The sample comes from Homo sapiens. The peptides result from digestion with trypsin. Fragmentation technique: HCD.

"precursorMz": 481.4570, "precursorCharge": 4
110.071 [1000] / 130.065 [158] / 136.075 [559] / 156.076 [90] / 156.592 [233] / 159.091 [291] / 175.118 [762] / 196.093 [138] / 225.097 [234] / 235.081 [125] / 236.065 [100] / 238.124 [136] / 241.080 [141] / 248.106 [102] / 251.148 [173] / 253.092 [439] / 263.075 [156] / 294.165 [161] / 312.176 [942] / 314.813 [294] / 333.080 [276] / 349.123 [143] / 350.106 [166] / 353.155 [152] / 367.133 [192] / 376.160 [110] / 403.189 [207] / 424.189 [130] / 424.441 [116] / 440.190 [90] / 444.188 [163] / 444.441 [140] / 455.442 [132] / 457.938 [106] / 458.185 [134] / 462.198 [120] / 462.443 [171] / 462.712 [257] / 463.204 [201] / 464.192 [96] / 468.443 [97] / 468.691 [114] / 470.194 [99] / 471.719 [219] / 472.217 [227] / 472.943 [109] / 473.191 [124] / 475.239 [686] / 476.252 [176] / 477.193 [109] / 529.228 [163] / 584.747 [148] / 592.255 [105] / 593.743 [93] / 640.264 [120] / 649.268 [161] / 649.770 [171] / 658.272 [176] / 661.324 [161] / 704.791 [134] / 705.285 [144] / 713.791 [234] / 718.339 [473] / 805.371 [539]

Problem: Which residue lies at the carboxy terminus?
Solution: Arginine, written R.

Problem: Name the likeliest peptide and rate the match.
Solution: NDHLQEEDHSGWYHR (99%)

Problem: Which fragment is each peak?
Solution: [(110.071, "imm H"), (136.075, "imm Y"), (156.592, "y(2)^2"), (159.091, "imm W"), (175.118, "y(1)"), (225.097, "HS internal"), (238.124, "y(3)^2"), (251.148, "HL internal"), (253.092, "DH internal"), (294.165, "y(2)-H2O"), (312.176, "y(2)"), (314.813, "y(7)^3"), (349.123, "b(3)-H2O"), (350.106, "b(3)-NH3"), (353.155, "y(8)^3"), (367.133, "b(3)"), (403.189, "y(6)^2"), (424.189, "y(13)^4"), (424.441, "y(13)^4+i"), (462.712, "y(7)-H2O^2"), (463.204, "y(7)-NH3^2"), (471.719, "y(7)^2"), (472.217, "y(7)^2+i"), (475.239, "y(3)"), (477.193, "parent-NH3^4"), (529.228, "y(8)^2"), (584.747, "y(9)-H2O^2"), (649.268, "y(10)-H2O^2"), (649.770, "y(10)-H2O^2+i"), (658.272, "y(10)^2"), (661.324, "y(4)"), (713.791, "y(11)-NH3^2"), (718.339, "y(5)"), (805.371, "y(6)")]